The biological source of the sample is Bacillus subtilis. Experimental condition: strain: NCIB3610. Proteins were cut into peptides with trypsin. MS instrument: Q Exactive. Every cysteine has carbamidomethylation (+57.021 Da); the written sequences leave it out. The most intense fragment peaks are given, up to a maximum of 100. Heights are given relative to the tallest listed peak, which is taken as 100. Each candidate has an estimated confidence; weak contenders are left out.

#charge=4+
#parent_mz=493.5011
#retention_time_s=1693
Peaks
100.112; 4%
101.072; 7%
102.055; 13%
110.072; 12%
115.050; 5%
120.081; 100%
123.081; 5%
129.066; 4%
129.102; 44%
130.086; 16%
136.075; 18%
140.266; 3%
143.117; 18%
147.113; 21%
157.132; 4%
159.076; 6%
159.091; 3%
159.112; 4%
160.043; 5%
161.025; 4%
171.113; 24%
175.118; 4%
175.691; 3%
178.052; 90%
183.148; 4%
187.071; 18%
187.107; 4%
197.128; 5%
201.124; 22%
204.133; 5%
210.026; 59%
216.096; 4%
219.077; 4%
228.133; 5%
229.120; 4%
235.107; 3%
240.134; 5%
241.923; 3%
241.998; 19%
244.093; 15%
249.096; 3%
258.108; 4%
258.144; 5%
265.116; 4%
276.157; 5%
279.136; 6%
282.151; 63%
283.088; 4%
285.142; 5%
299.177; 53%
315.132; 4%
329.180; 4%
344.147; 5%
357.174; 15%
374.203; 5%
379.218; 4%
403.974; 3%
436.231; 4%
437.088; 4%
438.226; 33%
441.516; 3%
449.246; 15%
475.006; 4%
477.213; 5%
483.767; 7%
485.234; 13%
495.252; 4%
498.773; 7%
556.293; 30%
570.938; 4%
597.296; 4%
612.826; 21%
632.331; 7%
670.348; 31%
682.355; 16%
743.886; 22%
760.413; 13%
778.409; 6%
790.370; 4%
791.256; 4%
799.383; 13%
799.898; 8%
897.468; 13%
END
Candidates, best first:
#1 LGGEQFDIDVHKDQIEK | firm
Theoretical neutral mass: 1969.9745 Da
Precursor error: +0.4 ppm
Intensity explained: 46%
Organism: Bacillus subtilis
Residues the ladder does not order: L1-G2, F6-D7, D13-I15
Labelled peaks: imm. Q (101.07), imm. E (102.06), imm. H (110.07), imm. F (120.08), y_1-H2O (129.10), y_1-NH3 (130.09), a_2 (143.12), y_1 (147.11), b_2 (171.11), b_3 (228.13), int(GGE) (244.09), y_2-H2O (258.14), y_2 (276.16), int(GEQ) (315.13), a_4 (329.18), int(DID) (344.15), b_4 (357.17), y_7^2 (449.25), b_5 (485.23), y_8^2 (498.77), y_9^2 (556.29), y_10^2 (612.83), y_5 (632.33), b_12^2 (670.35), y_12^2 (743.89), y_6 (760.41), y_13-NH3^2 (799.38), y_7 (897.47)